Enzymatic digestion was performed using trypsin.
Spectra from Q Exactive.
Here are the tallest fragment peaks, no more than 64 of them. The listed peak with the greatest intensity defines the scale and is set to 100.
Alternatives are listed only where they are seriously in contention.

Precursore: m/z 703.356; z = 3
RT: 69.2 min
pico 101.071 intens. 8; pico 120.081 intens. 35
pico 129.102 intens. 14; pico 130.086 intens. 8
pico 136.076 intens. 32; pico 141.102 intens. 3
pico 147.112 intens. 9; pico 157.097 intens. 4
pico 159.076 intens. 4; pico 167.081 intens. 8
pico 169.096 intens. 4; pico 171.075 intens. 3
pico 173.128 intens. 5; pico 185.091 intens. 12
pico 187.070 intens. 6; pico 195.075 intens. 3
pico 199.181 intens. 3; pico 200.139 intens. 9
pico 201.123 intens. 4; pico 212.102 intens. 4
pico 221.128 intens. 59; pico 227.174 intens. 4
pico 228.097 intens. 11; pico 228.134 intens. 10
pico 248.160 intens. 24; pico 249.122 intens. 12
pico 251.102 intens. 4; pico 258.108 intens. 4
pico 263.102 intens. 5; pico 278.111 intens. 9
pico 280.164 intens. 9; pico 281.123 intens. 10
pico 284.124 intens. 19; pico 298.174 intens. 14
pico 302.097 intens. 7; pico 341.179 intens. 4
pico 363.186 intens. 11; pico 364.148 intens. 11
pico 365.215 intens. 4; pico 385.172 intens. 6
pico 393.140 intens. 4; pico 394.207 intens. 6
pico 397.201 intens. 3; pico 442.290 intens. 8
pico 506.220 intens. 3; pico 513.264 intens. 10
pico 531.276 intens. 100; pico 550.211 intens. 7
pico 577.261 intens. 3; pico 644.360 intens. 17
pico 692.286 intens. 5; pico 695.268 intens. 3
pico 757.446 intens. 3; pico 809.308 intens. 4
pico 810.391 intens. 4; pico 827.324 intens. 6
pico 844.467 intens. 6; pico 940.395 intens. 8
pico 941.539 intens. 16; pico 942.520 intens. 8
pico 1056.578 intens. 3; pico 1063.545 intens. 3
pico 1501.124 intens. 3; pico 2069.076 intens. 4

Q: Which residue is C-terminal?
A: The residue is lysine (K).

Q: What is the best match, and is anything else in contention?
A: TFDADYNLINPSIIPADTK
Estimated probability: 0.99
Alternatives: none in contention

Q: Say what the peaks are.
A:
- imm. F, 120.08
- y1-H2O, 129.10
- y1-NH3, 130.09
- imm. Y, 136.08
- internal-PA-CO, 141.10
- y1, 147.11
- internal-PS-CO, 157.10
- internal-DA-CO, 159.08
- internal-PS-H2O, 167.08
- internal-PA, 169.10
- internal-SI-CO, 173.13
- internal-PS, 185.09
- internal-DA, 187.07
- internal-LI-CO, 199.18
- internal-NL-CO, 200.14
- internal-SI, 201.12
- internal-NP, 212.10
- a2, 221.13
- internal-LI, 227.17
- internal-NL, 228.13
- y2, 248.16
- b2, 249.12
- internal-FD, 263.10
- internal-YN, 278.11
- internal-PSI-H2O, 280.16
- internal-PAD, 284.12
- internal-PSI, 298.17
- internal-DAD, 302.10
- y3, 363.19
- b3, 364.15
- internal-PADT, 385.17
- internal-DYN, 393.14
- internal-DYNL, 506.22
- y5-H2O, 513.26
- y5, 531.28
- b5, 550.21
- y6, 644.36
- b6-H2O, 695.27
- y7, 757.45
- b7-H2O, 809.31
- b7, 827.32
- y8, 844.47
- b8, 940.40
- y9, 941.54

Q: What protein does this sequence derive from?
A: Protein translocase subunit SecD (secD, A0AA87NUB8, Treponema medium), residues 256 to 274.

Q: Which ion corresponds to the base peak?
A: The signal at m/z 531.276 corresponds to y5, namely the last 5 residues (PADTK), charge 1+.